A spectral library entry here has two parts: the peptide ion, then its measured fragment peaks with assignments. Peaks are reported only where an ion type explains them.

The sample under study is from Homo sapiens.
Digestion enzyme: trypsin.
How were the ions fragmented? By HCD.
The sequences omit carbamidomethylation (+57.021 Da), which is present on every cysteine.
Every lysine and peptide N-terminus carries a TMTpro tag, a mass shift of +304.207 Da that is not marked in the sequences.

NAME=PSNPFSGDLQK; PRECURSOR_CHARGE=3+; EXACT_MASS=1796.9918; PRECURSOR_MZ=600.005
          MZ    Rel. Int.   annotation
     120.081            6       imm(F)
     145.060            2  internal SG
     217.133           11 internal PF-CO
     242.150            2  internal LQ
     245.128            5  internal PF
     260.087            5 internal SGD
     281.679            4     y2-NH3++
     305.215           10      tag ion
     314.150            2 internal PFS-H2O
     332.160            3 internal PFS
     451.321           49           y1
     461.305            2           a2
     471.289            4       b2-H2O
     489.300            7           b2
     504.208            6 internal PFSGD
     561.370            3       y2-H2O
     562.352           12       y2-NH3
     575.348            8           a3
     579.379           21           y2
     585.331            6       b3-H2O
     603.342          100           b3
     692.463            7           y3
     807.490            3           y4
     819.469            3           a5
     847.462            5           b5
     864.512            5           y5
     934.505            2           b6
     951.542            8           y6
    1106.544           10           b8
How sure: 99%

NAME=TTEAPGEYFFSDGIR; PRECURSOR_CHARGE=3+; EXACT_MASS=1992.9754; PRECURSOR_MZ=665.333
          MZ    Rel. Int.   annotation
     120.081           67       imm(F)
     136.075           75       imm(Y)
     155.081           38  internal PG
     158.092            6       y1-NH3
     175.119           26           y1
     260.087            3 internal SDG
     265.118            3 internal EY-CO
     283.144            9 internal YF-CO
     284.124           50 internal PGE
     293.113            3  internal EY
     305.215            6      tag ion
     311.139            4  internal YF
     328.197            4       y3-NH3
     345.224           66           y3
     350.134            5 internal GEY
     406.264           14           b1
     443.225            3       y4-NH3
     447.187            8 internal PGEY
     460.251            7           y4
     489.300           10       b2-H2O
     507.311           15           b2
     547.282           29           y5
     608.358           16           a3
     618.343            8       b3-H2O
     636.353           99           b3
     676.340            3       y6-H2O
     677.323            3       y6-NH3
     679.395           18           a4
     689.379            6       b4-H2O
     694.350           56           y6
     707.390          100           b4
     841.418           53           y7
     861.464           10           b6
     962.513            5           a7
     990.506           27           b7
    1004.481           34           y8
    1115.513            3       y9-H2O
    1133.524            9           y9
    1153.568            4           b8
    1172.525            3      y10-H2O
    1190.545           29          y10
    1287.598           11          y11
How sure: 99%